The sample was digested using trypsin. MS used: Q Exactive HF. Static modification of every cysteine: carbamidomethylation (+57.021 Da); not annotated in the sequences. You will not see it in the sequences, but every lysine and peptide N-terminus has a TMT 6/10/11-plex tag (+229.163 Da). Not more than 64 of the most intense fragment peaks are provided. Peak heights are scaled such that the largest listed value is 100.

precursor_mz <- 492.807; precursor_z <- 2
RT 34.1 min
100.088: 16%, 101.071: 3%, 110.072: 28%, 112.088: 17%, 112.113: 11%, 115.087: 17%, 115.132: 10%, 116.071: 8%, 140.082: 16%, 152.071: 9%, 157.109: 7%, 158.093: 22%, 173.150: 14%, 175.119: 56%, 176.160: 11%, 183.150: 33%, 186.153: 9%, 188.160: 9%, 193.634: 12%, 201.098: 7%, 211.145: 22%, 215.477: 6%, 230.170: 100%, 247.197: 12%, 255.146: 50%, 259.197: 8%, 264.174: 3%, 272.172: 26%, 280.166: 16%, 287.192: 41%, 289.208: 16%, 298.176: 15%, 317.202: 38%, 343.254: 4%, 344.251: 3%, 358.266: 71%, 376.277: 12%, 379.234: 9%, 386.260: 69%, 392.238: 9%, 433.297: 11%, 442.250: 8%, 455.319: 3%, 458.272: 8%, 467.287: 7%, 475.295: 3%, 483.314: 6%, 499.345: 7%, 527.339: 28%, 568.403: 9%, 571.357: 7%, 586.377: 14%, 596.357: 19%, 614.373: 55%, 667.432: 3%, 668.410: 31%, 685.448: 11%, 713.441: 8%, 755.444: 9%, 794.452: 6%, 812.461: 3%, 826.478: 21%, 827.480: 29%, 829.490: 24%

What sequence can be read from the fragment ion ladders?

The neutral mass calculated from the precursor m/z 492.807 and charge 2+ is 983.599 Da.

The y ladder begins at 19.018 (water plus a proton) and is read from the C-terminus:
y1 175.119: +156.101 = R
y2 272.172: +97.053 = P
y4 458.272: +186.100 = a gap consistent with S + V
y5 571.357: +113.085 = L/I
y6 668.410: +97.053 = P
From the final y ion to the whole peptide (MH+): 316.20 = S with the terminal +229.16

From the N-terminus, the b series, with one proton (1.007) as its origin:
b1 317.202: +316.195 = S with the terminal +229.16
b3 527.339: +210.137 = a gap consistent with L/I + P
b4 614.373: +87.034 = S
b5 713.441: +99.068 = V
Gap between the last b ion and the whole peptide (MH+, less water): 253.16 = a gap consistent with P + R

Sequence matched: SPLSVPR (theoretical mass 983.597 Da). These steps cannot tell L from I.

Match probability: 0.98
What each peak is: immonium R-NH3 at 112.088; y1-H2O at 157.109; y1-NH3 at 158.093; y1 at 175.119; whole tag at 230.170; y2-NH3 at 255.146; y2 at 272.172; int. PLS-H2O at 280.166; a1 at 289.208; int. PLS at 298.176; b1 at 317.202; a2 at 386.260; y4 at 458.272; a3 at 499.345; b3 at 527.339; y5 at 571.357; a4 at 586.377; b4-H2O at 596.357; b4 at 614.373; y6 at 668.410; a5 at 685.448; b5 at 713.441